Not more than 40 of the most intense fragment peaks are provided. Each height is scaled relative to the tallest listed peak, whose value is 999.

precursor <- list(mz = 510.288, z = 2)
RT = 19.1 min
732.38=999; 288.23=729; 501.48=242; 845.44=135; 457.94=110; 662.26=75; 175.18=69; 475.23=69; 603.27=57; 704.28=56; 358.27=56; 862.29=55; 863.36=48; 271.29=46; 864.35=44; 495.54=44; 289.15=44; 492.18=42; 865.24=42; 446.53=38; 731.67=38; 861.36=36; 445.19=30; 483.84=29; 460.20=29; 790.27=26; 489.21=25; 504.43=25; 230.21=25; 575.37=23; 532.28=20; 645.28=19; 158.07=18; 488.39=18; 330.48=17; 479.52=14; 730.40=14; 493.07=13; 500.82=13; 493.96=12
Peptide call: (tmt)-QSSAELR, probability 98%
Modified residues: a TMT 6/10/11-plex tag on the N-terminus | Molecular formula: C39[13C]4H75N12[15N]O15 | Monoisotopic mass: 1018.5610 Da | Explained intensity: 71% | Backbone bonds with an ion: 6 of 6 | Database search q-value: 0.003 | Protein: DNA-directed RNA polymerase II subunit GRINL1A (Polr2m, Q6P6I6) | Location: 19-25 | Protein's organism: Mus musculus | Precursor neutral mass: 1018.561 Da | Order not fixed by the main ion series: none
Peak identities:
  175.18 y1
  288.23 y2
  358.27 b1
  445.19 b2
  501.48 p-H2O++
  504.43 a3
  532.28 b3
  603.27 b4
  662.26 y6
  732.38 b5
  845.44 b6

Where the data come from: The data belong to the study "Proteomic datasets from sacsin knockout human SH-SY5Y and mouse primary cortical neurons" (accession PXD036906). The sample is from Mus musculus. Digestion: trypsin. These are CID spectra. Fragment masses are of low resolution, good to about 0.5 m/z.